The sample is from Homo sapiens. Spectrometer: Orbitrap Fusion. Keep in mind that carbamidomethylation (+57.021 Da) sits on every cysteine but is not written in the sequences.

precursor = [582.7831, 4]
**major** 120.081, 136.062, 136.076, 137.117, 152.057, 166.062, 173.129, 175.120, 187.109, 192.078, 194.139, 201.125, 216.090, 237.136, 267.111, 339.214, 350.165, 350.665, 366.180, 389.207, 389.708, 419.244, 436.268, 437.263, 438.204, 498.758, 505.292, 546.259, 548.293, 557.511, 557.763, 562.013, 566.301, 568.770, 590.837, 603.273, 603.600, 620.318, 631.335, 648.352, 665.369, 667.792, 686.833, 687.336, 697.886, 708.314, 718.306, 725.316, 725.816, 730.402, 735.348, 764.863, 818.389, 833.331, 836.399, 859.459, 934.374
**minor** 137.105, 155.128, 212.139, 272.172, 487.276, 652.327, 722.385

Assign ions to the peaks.
155.128 → y1 +K[+8.0142]
339.214 → y3 +PS
436.268 → y4 +P
603.273 → y5 +S[+79.9663]
718.306 → y6 +D
833.331 → y7 +D
934.374 → y8 +T
201.125 → b2 +SL
566.301 → b5 +VHE
665.369 → b6 +V
722.385 → b7 +G
590.837 → b11++
648.352 → b12++ +D
697.886 → b13++ +V
137.117 → y1-H2O
505.292 → y5-H3PO4
620.318 → y6-H3PO4
735.348 → y7-H3PO4
836.399 → y8-H3PO4
686.833 → y13-H3PO4++
419.244 → b4-H2O
548.293 → b5-H2O
173.129 → a2
194.139 → int(GK[+8.0142])
237.136 → int(VH)
267.111 → int(HE)
366.180 → int(VHE)
438.204 → int(PPQD)
687.336 → y13-H3PO4++ 13C

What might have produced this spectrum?
  SLVHEVGK[+8.0142]PPQDVTDDS[+79.9663]PPSK[+8.0142], 0.99